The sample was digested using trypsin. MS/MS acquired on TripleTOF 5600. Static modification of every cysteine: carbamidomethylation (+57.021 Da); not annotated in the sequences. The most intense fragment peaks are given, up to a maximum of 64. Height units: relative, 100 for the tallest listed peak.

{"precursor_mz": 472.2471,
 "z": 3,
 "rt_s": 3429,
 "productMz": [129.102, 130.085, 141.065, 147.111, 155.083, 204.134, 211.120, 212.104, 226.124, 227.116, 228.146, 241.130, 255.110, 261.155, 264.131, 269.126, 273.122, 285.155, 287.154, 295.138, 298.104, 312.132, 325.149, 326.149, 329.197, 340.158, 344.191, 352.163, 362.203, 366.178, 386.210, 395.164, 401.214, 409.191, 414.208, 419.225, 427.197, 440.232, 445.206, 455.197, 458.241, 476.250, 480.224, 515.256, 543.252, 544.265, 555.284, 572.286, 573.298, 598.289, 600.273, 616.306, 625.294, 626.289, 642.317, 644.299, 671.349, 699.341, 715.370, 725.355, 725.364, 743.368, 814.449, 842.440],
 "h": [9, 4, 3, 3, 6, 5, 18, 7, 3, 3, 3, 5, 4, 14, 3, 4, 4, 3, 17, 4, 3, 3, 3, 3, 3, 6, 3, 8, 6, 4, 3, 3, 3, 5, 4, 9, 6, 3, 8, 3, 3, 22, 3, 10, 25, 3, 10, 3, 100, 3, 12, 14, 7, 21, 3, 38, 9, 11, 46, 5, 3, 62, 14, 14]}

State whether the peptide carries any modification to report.
Nope.

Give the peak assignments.
147.111: y1; 204.134: y2; 261.155: y3; 362.203: y4; 419.225: y5; 476.250: y6; 573.298: y7; 287.154: y7^2; 228.146: b2; 414.208: b4; 543.252: b5; 644.299: b6; 743.368: b7; 842.440: b8; 129.102: y1-H2O; 130.085: y1-NH3; 344.191: y4-H2O; 401.214: y5-H2O; 458.241: y6-H2O; 555.284: y7-H2O; 211.120: b2-NH3; 340.158: b3-NH3; 626.289: b6-H2O; 725.355: b7-H2O; 329.197: a3; 515.256: a5; 616.306: a6; 715.370: a7; 212.104: PGG internal; 427.197: PGGTGG internal

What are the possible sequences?
1) AREGETVVPGGTGGK	firm

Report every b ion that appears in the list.
b2, b4, b5, b6, b7 and b8.

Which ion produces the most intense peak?
It is y7 at m/z 573.298: the last 7 residues (PGGTGGK), charge 1+.